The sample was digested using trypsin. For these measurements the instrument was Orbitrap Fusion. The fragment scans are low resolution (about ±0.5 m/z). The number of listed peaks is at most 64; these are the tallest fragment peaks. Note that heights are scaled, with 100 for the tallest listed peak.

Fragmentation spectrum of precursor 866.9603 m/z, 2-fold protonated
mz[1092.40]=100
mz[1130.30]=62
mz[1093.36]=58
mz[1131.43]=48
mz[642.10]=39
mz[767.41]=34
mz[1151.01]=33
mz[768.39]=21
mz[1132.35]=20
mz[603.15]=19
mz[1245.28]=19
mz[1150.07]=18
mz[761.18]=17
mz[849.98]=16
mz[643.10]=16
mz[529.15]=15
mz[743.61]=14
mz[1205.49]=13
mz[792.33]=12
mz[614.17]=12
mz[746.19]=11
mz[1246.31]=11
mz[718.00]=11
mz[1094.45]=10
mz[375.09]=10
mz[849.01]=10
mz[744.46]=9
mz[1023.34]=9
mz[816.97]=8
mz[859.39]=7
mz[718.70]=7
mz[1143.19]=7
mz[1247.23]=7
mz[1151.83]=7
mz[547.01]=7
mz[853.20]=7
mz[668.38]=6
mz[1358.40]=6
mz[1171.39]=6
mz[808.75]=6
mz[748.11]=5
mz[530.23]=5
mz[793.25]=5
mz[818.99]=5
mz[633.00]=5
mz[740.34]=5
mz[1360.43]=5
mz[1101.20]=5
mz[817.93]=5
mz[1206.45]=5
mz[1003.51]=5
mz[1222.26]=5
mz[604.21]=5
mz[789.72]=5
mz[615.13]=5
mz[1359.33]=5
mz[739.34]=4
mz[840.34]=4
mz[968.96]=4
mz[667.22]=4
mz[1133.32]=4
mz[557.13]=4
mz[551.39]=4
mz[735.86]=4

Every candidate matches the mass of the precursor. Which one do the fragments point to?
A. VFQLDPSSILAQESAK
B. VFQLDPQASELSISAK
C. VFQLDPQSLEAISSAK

A, that is, VFQLDPSSILAQESAK. Looking at matched b and y ions, we get 11 for A, 7 for B and 7 for C.

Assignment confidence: 0.99
Fragment assignments: 633.00 = y6, 746.19 = y7, 859.39 = y8, 1130.30 = y11, 1245.28 = y12, 1358.40 = y13, 743.61 = y14++, 375.09 = b3, 603.15 = b5, 1171.39 = b11, 614.17 = y12-H2O++, 604.21 = b5 isotope, 1131.43 = y11 isotope, 1246.31 = y12 isotope, 1359.33 = y13 isotope